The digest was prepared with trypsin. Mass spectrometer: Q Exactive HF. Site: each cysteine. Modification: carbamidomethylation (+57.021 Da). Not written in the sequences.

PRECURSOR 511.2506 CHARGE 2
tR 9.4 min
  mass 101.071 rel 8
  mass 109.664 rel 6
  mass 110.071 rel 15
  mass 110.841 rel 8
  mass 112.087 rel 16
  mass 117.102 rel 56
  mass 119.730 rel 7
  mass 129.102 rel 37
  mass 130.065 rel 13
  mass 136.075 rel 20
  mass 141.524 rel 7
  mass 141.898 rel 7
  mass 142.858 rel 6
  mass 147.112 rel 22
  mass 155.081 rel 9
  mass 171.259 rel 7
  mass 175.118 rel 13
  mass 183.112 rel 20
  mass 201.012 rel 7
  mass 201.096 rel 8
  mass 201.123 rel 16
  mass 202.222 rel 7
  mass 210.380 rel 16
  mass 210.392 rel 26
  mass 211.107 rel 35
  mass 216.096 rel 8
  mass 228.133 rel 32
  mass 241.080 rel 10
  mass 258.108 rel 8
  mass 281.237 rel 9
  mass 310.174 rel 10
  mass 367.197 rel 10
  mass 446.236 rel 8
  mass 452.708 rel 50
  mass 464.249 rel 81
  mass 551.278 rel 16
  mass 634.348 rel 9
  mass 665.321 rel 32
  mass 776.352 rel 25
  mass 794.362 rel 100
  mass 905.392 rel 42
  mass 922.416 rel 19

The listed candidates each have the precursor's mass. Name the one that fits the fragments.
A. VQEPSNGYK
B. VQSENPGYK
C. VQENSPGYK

VQENSPGYK, option C.

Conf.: near certain, 99%
What each peak is: imm(Q) = 101.071, y1-H2O = 129.102, imm(Y) = 136.075, y1 = 147.112, internal PG = 155.081, b2-NH3 = 211.107, b2 = 228.133, internal QE = 258.108, y2 = 310.174, y3 = 367.197, y4-H2O = 446.236, y8-H2O 2+ = 452.708, y4 = 464.249, y5 = 551.278, y6 = 665.321, y7-H2O = 776.352, y7 = 794.362, y8-NH3 = 905.392, y8 = 922.416